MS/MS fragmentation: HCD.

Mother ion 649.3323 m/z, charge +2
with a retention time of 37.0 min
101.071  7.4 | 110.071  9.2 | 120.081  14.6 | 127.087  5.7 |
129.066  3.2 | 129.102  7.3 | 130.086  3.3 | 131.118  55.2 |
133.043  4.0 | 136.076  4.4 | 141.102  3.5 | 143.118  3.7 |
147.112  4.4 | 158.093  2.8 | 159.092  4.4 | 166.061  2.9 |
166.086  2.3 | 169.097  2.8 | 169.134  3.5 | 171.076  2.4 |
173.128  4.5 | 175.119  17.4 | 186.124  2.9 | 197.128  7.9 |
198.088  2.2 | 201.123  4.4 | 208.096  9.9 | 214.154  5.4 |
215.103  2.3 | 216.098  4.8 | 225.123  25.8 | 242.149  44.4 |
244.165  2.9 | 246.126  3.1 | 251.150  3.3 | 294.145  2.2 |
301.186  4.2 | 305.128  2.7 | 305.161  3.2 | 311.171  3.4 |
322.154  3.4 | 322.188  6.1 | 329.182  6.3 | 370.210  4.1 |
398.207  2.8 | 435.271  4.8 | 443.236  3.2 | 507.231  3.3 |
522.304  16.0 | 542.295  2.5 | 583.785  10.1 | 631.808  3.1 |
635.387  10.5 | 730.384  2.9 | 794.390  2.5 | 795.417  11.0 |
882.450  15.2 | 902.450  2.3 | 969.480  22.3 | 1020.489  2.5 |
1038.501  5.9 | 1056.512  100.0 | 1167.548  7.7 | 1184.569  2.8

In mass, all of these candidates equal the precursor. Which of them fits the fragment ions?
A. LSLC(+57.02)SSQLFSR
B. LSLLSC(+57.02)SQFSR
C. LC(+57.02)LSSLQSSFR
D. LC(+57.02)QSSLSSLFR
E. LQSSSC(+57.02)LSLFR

LQSSSC(+57.02)LSLFR, choice E. Count the b and y ions that match: 4 for A, 3 for B, 3 for C, 5 for D and 12 for E.

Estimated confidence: almost certain, 99%
Peaks accounted for: 175.119 y1, 322.188 y2, 435.271 y3, 522.304 y4, 635.387 y5, 795.417 y6, 882.450 y7, 969.480 y8, 1056.512 y9, 1184.569 y10, 242.149 b2, 329.182 b3, 158.093 y1-NH3, 305.161 y2-NH3, 1038.501 y9-H2O, 1167.548 y10-NH3, 583.785 y10-H2O 2+, 225.123 b2-NH3, 311.171 b3-H2O, 214.154 a2, 301.186 a3, 173.128 LS-CO internal, 198.088 QS-H2O internal, 201.123 LS internal, 216.098 QS internal, 101.071 immonium Q, 120.081 immonium F, 133.043 immonium C(cam)